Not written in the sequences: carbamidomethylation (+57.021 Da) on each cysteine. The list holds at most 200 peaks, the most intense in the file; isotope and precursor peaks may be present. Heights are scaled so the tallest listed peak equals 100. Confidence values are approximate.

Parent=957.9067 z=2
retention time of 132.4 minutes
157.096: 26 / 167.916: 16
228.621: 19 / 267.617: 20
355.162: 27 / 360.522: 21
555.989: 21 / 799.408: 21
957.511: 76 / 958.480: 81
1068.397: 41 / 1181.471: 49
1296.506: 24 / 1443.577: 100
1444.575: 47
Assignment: GVESVFDIMEMEDEER
Match confidence: 0.90
Modified residues: none; Formula: C79H123N19O32S2; Share of listed intensity explained: 53%; Backbone bonds with an ion: 5 of 15; Protein match: U5 small nuclear ribonucleoprotein 200 kDa helicase (SNRNP200, O75643); Species: Homo sapiens; Measured neutral mass: 1913.799 Da; Stretches of unproven order: G1-V2, E3-V5, M9-R16
Fragment matches: 157.096 b2; 355.162 b4-18; 1068.397 y8; 1181.471 y9; 1296.506 y10; 1443.577 y11; 1444.575 y11+i

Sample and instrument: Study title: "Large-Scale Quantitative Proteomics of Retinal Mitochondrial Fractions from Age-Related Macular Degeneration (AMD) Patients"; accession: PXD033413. Taxon: Homo sapiens. The sample: material: retinal pigment epithelium, organelle-enriched fraction; clinical group: no AMD (Minnesota Grading System stage 1). The peptides come from proteins digested with trypsin. Which instrument? Orbitrap Fusion Lumos.